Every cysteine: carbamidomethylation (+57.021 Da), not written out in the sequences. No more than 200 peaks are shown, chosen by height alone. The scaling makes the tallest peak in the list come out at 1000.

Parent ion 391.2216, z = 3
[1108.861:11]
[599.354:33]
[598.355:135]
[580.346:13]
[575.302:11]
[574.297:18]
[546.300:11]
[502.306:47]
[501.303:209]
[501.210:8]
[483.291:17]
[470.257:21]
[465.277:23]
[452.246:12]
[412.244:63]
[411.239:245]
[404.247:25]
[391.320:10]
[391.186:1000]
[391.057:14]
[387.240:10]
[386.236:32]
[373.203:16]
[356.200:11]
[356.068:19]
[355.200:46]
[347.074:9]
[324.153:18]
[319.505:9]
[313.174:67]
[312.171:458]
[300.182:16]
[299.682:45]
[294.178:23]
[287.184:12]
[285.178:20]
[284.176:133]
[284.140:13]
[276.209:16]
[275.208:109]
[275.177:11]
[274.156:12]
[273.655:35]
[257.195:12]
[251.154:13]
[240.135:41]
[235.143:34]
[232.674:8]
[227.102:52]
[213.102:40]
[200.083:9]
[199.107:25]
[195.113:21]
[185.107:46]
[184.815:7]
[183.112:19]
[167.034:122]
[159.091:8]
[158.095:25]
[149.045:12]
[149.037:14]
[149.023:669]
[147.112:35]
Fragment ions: 147.112 -> y1; 275.208 -> y2; 404.247 -> y3; 501.303 -> y4; 251.154 -> y4^2; 598.355 -> y5; 299.682 -> y5^2; 312.171 -> b2; 411.239 -> b3; 574.297 -> b4; 257.195 -> y2-H2O; 386.236 -> y3-H2O; 483.291 -> y4-H2O; 580.346 -> y5-H2O; 284.176 -> a2; 195.113 -> int PP; 199.107 -> int PE-CO; 227.102 -> int PE; 324.153 -> int PPE; 355.200 -> int PEK; 452.246 -> int PPEK; 159.091 -> immonium W; 276.209 -> y2 13C; 285.178 -> a2 13C; 300.182 -> y5^2 13C; 313.174 -> b2 13C; 356.200 -> int PEK 13C; 387.240 -> y3-H2O 13C; 412.244 -> b3 13C; 502.306 -> y4 13C; 575.302 -> b4 13C; 599.354 -> y5 13C
Best candidate: (+26)-VWVYPPEKK
Certainty: fairly high
Lower-ranked matches: none
Precursor error: -0.6 ppm; Bonds covered: 7 of 8; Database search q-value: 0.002

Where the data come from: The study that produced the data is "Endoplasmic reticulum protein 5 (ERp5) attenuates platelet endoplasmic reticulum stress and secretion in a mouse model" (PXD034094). Organism: Mus musculus. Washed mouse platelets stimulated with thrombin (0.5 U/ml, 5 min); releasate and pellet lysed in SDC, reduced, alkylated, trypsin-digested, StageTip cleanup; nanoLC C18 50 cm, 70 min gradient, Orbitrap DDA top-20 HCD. Recorded for this sample: genotype: wild type; material: platelet releasate; treatment: thrombin 0.5 U/ml; time: 5 min; sex: male. Cleavage enzyme: trypsin. The fragmentation method was HCD, and the measurements were made on Q Exactive HF.